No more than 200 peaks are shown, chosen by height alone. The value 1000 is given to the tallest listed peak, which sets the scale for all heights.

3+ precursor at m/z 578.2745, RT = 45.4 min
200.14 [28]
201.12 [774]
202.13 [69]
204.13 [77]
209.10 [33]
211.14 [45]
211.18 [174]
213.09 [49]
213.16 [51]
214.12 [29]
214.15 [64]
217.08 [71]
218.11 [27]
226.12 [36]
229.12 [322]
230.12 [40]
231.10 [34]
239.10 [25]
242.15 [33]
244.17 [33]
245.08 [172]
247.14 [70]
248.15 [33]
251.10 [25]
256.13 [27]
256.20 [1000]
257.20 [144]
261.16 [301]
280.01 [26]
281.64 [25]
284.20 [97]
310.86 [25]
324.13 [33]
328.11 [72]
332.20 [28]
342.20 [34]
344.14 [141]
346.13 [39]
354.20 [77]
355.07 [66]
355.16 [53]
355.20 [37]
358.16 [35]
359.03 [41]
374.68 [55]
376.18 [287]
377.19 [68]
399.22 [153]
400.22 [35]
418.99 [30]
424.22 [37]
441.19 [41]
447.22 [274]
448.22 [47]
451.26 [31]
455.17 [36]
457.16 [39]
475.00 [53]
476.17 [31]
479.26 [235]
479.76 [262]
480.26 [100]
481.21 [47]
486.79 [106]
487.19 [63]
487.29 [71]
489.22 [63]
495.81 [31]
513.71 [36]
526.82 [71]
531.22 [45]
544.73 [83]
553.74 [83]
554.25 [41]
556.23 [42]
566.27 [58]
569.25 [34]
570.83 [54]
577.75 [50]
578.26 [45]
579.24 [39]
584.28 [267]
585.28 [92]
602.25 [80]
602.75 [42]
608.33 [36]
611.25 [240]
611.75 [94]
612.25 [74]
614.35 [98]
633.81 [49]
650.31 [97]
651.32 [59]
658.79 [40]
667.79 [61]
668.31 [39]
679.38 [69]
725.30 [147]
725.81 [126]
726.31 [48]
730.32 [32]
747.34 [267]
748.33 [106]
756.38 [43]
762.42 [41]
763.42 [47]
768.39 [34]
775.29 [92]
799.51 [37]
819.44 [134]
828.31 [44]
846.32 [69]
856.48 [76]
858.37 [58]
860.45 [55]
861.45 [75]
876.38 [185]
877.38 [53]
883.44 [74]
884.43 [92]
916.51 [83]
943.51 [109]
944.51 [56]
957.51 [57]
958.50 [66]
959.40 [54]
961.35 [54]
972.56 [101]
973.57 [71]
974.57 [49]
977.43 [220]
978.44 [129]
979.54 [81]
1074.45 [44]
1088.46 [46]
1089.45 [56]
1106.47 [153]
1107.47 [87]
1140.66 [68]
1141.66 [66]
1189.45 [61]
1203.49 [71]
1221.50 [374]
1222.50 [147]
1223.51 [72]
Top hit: (cam)-LLDIDETEYHADGGK
Estimated probability: 70%
Precursor neutral mass: 1731.802 Da
Fragment matches:
- a2, 256.20
- int(LD-CO), 201.12
- y11, 1221.50
- int(LD), 229.12
- y3, 261.16
- y4, 376.18
- y5, 447.22
- y6, 584.28
- y7, 747.34
- y11^2+, 611.25
- y9, 977.43
- y8, 876.38
- int(DE), 245.08
- y10, 1106.47
- b3, 399.22
- y11 isotope, 1222.50
- y13^2+, 725.30
- a2 isotope, 257.20
- int(DID), 344.14
- y9 isotope, 978.44
- y13^2+ isotope, 725.81
- b2, 284.20
- y6 isotope, 585.28
- y10 isotope, 1107.47
- y10-H2O^2+, 544.73
- y10^2+, 553.74
- y11-H2O^2+, 602.25
- y2, 204.13
- y11 2nd isotope, 1223.51
- int(DET-H2O), 328.11
- y11-H2O, 1203.49
- int(DE-CO), 217.08
- int(LD-CO) isotope, 202.13
- y4 isotope, 377.19
- y9^2+, 489.22
- int(YHAD), 487.19
- y12^2+, 667.79
- y6-H2O, 566.27
- y8-H2O, 858.37
- y10-NH3, 1089.45
- y8 isotope, 877.38
- int(ET-H2O), 213.09
- y13^2+ 2nd isotope, 726.31
- y5 isotope, 448.22
- y10-H2O, 1088.46
- b6, 756.38
- y11-H2O^2+ isotope, 602.75
- y12-H2O^2+, 658.79
- int(DET), 346.13
- int(LDI), 342.20
- int(ET), 231.10
- int(HA), 209.10
- int(HAD), 324.13
- y7-NH3, 730.32

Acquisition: This sample is of Homo sapiens origin. Experimental condition: strain: HEK293T; material: cells; genotype: HER2 overexpression. Proteolysis was carried out with trypsin. Note that the data were acquired on Q Exactive with HCD fragmentation.